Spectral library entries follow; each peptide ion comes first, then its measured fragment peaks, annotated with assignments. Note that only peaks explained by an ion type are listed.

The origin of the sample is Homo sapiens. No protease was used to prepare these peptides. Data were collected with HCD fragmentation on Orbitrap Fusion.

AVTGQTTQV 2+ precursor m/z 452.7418
84.044 (I=326) "Q-NH3 immonium"
101.071 (I=366) "Q immonium"
118.086 (I=441) "y1"
143.118 (I=999) "a2"
171.112 (I=421) "b2"
228.134 (I=211) "y2-H2O"
229.118 (I=205) "y2-NH3"
246.145 (I=213) "y2"
269.125 (I=50) "int TGQ-H2O"
272.160 (I=68) "b3"
287.135 (I=210) "int TGQ"
347.192 (I=77) "y3"
443.735 (I=116) "precursor-H2O^2"
448.239 (I=148) "y4"
457.239 (I=111) "b5"
558.287 (I=91) "b6"
734.366 (I=227) "y7"
769.382 (I=100) "b8-H2O"
787.394 (I=241) "b8"
Conf.: 0.99

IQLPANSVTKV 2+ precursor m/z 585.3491
84.081 (I=57) "K-NH3 immonium"
86.096 (I=481) "L/I immonium"
141.102 (I=24) "int PA-CO"
169.097 (I=63) "int PA"
202.082 (I=23) "int NS"
214.155 (I=64) "a2"
225.123 (I=168) "b2-NH3"
230.150 (I=57) "int TK"
242.150 (I=779) "b2"
246.181 (I=43) "y2"
283.140 (I=131) "int PAN"
347.229 (I=47) "y3"
355.234 (I=245) "b3"
370.172 (I=96) "int PANS"
408.235 (I=49) "y8^2"
464.777 (I=37) "y9^2"
469.240 (I=52) "int PANSV"
519.802 (I=25) "y10-H2O^2"
528.806 (I=26) "y10^2"
570.289 (I=40) "int PANSVT"
576.836 (I=33) "precursor-NH3^2"
647.371 (I=28) "y6"
718.409 (I=40) "y7"
797.451 (I=30) "y8-H2O"
815.462 (I=999) "y8"
823.469 (I=20) "b8"
924.515 (I=21) "b9"
928.546 (I=623) "y9"
1039.577 (I=39) "y10-NH3"
1056.604 (I=26) "y10"
Conf.: 0.99

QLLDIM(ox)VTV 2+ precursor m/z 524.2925
84.044 (I=121) "Q-NH3 immonium"
86.096 (I=999) "L/I immonium"
101.071 (I=85) "a1"
104.053 (I=80) "M immonium"
118.086 (I=340) "y1"
201.123 (I=240) "y2-H2O"
214.155 (I=94) "a2"
219.134 (I=775) "y2"
224.139 (I=75) "b2-H2O"
229.118 (I=115) "int LD"
242.150 (I=111) "b2"
261.125 (I=83) "int IM(ox)"
318.202 (I=76) "y3"
338.207 (I=75) "b3-NH3"
355.234 (I=71) "b3"
376.153 (I=106) "int DIM(ox)"
452.251 (I=223) "b4-H2O"
453.234 (I=111) "b4-NH3"
470.260 (I=138) "b4"
489.237 (I=59) "int LDIM(ox)"
515.287 (I=152) "precursor-H2O^2"
565.334 (I=122) "b5-H2O"
566.321 (I=78) "b5-NH3"
583.344 (I=161) "b5"
712.369 (I=133) "b6-H2O"
713.360 (I=84) "b6-NH3"
730.379 (I=290) "b6"
811.437 (I=79) "b7-H2O"
829.447 (I=542) "b7"
912.485 (I=65) "b8-H2O"
930.497 (I=150) "b8"
Conf.: 0.99

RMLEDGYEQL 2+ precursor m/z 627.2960
102.055 (I=242) "E immonium"
132.101 (I=370) "y1"
136.075 (I=536) "Y immonium"
242.150 (I=336) "y2-H2O"
243.133 (I=403) "y2-NH3"
260.161 (I=151) "y2"
497.717 (I=199) "b8^2"
530.276 (I=266) "b4"
561.745 (I=477) "b9^2"
618.286 (I=302) "precursor-H2O^2"
645.302 (I=311) "b5"
702.322 (I=534) "b6"
837.392 (I=399) "a7"
865.387 (I=999) "b7"
966.434 (I=258) "y8"
994.430 (I=779) "b8"
1122.474 (I=255) "b9"
Conf.: 0.99

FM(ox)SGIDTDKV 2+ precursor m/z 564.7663
84.081 (I=397) "K-NH3 immonium"
86.097 (I=285) "L/I immonium"
118.087 (I=30) "y1"
120.081 (I=999) "F immonium"
199.073 (I=46) "int DT-H2O"
217.083 (I=43) "int DT"
229.156 (I=37) "y2-NH3"
231.114 (I=128) "b2-CH4SO"
235.076 (I=56) "int M(ox)S"
244.131 (I=92) "int DK"
246.183 (I=177) "y2"
295.113 (I=330) "b2"
318.147 (I=36) "b3-CH4SO"
327.168 (I=30) "int TDK-H2O"
345.179 (I=36) "int TDK"
361.210 (I=63) "y3"
373.175 (I=42) "int SGID"
382.146 (I=46) "b3"
439.168 (I=34) "b4"
444.247 (I=33) "y4-H2O"
462.259 (I=113) "y4"
491.235 (I=50) "y9^2"
506.232 (I=33) "b9^2"
524.260 (I=49) "a5"
532.771 (I=100) "precursor-CH4SO^2"
552.253 (I=38) "b5"
555.765 (I=172) "precursor-H2O^2"
577.288 (I=145) "y5"
667.282 (I=55) "b6"
690.373 (I=36) "y6"
747.393 (I=141) "y7"
816.415 (I=96) "y8-H2O"
819.358 (I=34) "b8-CH4SO"
834.426 (I=807) "y8"
883.357 (I=57) "b8"
917.463 (I=61) "y9-CH4SO"
981.463 (I=79) "y9"
Conf.: 0.99